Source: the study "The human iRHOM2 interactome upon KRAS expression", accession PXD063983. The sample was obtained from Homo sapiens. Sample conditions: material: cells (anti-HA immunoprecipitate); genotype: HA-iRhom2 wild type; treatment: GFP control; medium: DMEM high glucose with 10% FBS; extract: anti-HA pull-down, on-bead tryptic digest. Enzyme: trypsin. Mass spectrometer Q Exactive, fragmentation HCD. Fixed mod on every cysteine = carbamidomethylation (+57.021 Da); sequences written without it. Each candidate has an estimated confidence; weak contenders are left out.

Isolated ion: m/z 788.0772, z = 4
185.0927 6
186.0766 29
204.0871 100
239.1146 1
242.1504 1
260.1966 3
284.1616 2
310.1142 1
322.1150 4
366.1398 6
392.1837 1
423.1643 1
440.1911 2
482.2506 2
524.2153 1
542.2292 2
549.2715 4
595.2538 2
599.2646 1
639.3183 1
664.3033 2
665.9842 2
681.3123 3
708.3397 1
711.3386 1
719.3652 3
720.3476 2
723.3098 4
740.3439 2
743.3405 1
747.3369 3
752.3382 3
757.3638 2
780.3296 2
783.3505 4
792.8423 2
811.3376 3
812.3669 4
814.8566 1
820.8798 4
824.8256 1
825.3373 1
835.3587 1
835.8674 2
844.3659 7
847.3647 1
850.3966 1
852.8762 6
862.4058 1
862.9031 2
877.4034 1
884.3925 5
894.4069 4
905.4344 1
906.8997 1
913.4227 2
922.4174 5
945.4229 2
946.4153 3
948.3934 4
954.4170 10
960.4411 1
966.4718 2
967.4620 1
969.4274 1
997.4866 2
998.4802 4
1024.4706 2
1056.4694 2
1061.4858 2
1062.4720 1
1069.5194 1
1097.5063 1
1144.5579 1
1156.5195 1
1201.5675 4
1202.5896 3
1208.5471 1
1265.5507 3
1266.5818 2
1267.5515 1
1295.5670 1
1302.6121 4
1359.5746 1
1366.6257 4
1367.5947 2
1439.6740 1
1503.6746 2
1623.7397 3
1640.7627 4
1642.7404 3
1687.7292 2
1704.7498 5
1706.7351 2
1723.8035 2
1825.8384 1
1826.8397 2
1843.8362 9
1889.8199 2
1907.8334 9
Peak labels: oxonium HexNAc-H2O at 186.08, oxonium HexNAc at 204.09, int. HT at 239.11, y(2) at 260.20, b(3)-NH3 at 322.12, oxonium HexHexNAc at 366.14, b(4)-NH3 at 423.16, b(4) at 440.19, y(4) at 549.27, y(5) at 664.30, b(7)-NH3 at 740.34, y(12)-H2O++ at 743.34, y(6)-CH4SO at 747.34, y(12)++ at 752.34, b(7) at 757.36, y(6) at 811.34, Y0++ at 852.88, b(8)-NH3 at 877.40, y(7)-CH4SO at 884.39, b(8) at 894.41, y(7) at 948.39, Y1++ at 954.42, y(8) at 1061.49, y(10)-CH4SO at 1201.57, y(9) at 1208.55, y(10) at 1265.55, y(11)-CH4SO at 1302.61, y(11) at 1366.63, y(12)-CH4SO at 1439.67, y(12) at 1503.67, Y0 at 1704.75, Y1 at 1907.83
Suggested sequence: SN(HexNAc4Hex3Fuc1)HTGFLHM(ox)DCEIK, strong
Modifications: an N-glycan of composition HexNAc4Hex3Fuc1 on N2 and oxidation on M9
Formula: C127H201N25O63S2
Calculated mass: 3148.2734 Da
Error: +2.0 ppm
Intensity explained: 61%
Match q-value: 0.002
Species: Homo sapiens